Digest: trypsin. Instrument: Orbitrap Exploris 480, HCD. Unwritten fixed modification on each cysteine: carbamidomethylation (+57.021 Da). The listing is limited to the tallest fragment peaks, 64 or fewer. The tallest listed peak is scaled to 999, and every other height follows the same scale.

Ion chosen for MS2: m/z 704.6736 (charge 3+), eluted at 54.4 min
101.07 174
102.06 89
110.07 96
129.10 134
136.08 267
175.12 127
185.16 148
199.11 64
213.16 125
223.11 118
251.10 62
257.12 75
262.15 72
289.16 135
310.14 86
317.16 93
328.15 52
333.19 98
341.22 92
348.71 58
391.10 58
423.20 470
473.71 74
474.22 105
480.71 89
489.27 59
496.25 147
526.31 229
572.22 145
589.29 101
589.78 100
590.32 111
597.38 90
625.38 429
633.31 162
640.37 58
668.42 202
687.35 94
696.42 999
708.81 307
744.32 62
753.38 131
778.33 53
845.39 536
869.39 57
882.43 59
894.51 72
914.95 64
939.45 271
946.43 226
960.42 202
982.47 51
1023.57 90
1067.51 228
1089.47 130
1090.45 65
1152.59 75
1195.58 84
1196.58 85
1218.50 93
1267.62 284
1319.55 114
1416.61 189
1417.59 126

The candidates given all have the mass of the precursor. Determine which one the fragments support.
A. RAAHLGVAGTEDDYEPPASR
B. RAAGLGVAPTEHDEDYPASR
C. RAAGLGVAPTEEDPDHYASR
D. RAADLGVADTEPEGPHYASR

RAAGLGVAPTEEDPDHYASR (C). Matched b and y ions per candidate: 3 for A, 15 for B, 24 for C and 7 for D.

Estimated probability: 0.99
What each peak is:
102.06  imm E
110.07  imm H
136.08  imm Y
175.12  y1
199.11  int. PT
262.15  y2
310.14  int. PTE-H2O
317.16  y5²⁺
328.15  int. PTE
333.19  y3
348.71  b8²⁺
423.20  y7²⁺
480.71  y8²⁺
496.25  y4
526.31  b6
572.22  int. PTEED
597.38  a7
625.38  b7
633.31  y5
668.42  a8
696.42  b8
708.81  y12²⁺
744.32  y13²⁺
845.39  y7
894.51  b10
960.42  y8
1023.57  b11
1089.47  y9
1152.59  b12
1218.50  y10
1267.62  b13
1319.55  y11
1416.61  y12
Probable co-eluting peptide: VLQQGEYTTVGGR, charge 2, m/z 704.37; its peaks: b2 213.16, y3 289.16, b3 341.22, y5 489.27, y6 590.32, y7 753.38, y8 882.43, y9 939.45, y10 1067.51